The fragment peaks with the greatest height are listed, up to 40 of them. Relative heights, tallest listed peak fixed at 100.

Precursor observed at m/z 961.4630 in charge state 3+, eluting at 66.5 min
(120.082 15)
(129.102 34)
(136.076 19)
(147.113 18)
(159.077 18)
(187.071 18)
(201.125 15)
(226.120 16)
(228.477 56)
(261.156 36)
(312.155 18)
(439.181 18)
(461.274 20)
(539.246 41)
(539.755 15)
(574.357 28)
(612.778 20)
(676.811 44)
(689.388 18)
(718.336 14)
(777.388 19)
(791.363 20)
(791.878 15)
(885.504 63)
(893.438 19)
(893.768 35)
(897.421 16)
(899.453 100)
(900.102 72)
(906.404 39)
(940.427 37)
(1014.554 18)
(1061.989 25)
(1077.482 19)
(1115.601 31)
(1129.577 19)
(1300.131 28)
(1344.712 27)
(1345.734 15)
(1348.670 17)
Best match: GEPPEDSLSVDHFQTQTEPVDLSINK, fairly confident, 90%
Modifications: none; Molecular formula: C124H192N32O47; Mass error: +1.9 ppm; Matched intensity: 40%; Cleavages seen: 12 of 25; Source protein: Krueppel-like factor 12 (KLF12, Q9Y4X4); Position in protein: 63-88; Species: Homo sapiens
Peak labels:
147.113	y1
261.156	y2
461.274	y4
574.357	y5
689.388	y6
885.504	y8
1014.554	y9
1115.601	y10
1344.712	y12
1129.577	y20++
1300.131	y23++
1348.670	y24++
187.071	b2
129.102	y1-H2O
159.077	a2
312.155	int. PVD
439.181	int. PPED
120.082	Imm-F

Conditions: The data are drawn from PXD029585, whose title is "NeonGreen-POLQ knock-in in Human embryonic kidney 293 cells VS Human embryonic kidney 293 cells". This one is from Homo sapiens. Protease for the digest: trypsin. Setup: Orbitrap Exploris 480, HCD.